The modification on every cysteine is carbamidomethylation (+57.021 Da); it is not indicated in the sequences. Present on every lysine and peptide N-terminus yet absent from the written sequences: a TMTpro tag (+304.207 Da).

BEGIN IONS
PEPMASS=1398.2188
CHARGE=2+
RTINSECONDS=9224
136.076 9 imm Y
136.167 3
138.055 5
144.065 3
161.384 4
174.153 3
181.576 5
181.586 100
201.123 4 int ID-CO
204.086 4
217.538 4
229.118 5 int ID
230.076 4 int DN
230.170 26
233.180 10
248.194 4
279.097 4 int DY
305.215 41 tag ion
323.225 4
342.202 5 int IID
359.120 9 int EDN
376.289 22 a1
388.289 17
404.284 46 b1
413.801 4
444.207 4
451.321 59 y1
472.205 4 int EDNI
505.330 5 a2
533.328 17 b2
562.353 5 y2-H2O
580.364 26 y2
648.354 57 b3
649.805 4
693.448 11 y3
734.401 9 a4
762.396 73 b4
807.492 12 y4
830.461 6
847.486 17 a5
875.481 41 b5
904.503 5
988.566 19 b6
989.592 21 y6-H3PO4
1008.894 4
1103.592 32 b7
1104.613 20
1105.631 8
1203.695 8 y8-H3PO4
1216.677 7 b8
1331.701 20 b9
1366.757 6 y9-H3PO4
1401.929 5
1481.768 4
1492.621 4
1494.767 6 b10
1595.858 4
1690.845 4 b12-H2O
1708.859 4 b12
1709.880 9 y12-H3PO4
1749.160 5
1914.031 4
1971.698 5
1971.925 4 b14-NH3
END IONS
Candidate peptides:
1) VEDNIIDLDYVDLS[Phospho]NLEK - secure
Modified residues: phosphorylation on S14
Elemental formula: C108[13C]14H198N23[15N]4O44P
Matched intensity: 69%
Species: Plasmodium falciparum
Precursor neutral mass: 2794.423 Da
Order not shown by the fragments: V11-D12, L13-S14

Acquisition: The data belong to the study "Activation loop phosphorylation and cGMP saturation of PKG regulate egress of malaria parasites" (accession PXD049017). Biological source: Plasmodium falciparum 3D7. Conditions of this sample: strain: 3D7; material: schizonts; treatment: compound 2 for 2 h then washout for 15 min; extract: phosphopeptides (SMOAC TiO2 and Fe-NTA), high pH reversed-phase fraction; tmt mix: PKG-GFP control, pkg T695A and pkg T695E lines (rapamycin treated), 3 biological x 2 technical replicates; fraction: 4. The digest was prepared with trypsin. Setup: Orbitrap Eclipse, HCD.